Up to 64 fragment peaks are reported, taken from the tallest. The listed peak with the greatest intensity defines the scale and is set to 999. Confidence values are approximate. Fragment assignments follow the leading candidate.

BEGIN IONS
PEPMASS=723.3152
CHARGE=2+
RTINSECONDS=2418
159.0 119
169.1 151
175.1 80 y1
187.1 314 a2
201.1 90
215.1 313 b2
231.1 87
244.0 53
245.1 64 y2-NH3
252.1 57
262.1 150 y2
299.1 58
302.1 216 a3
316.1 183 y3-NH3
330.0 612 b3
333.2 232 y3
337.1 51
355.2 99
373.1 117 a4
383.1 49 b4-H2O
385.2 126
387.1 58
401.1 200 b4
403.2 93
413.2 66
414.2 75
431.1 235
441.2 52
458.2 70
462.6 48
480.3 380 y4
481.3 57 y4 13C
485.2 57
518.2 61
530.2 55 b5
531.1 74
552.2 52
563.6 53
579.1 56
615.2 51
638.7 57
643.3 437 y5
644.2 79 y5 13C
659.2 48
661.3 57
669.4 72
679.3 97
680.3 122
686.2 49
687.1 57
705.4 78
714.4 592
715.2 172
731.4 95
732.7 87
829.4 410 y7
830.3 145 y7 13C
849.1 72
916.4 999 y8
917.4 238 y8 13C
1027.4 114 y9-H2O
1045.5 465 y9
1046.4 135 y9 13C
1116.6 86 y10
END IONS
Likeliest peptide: VDDAESDAYFASR (99%)
PTMs: none | Molecular formula: C61H88N16O25 | Precursor mass error: +3.6 ppm | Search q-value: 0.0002 | Protein: Pyridoxine/pyridoxamine 5'-phosphate oxidase (pdxH, A0A7Y7UPD8) | Residues: 95-107

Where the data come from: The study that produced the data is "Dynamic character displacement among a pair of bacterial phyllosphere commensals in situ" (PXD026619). Species in the dataset: Rhizobium sp. Leaf68 and Sphingomonas sp. Leaf257. Proteins were digested with trypsin. MS2 spectra: HCD, acquired on Orbitrap Fusion. The fragment scans are low resolution (about ±0.5 m/z).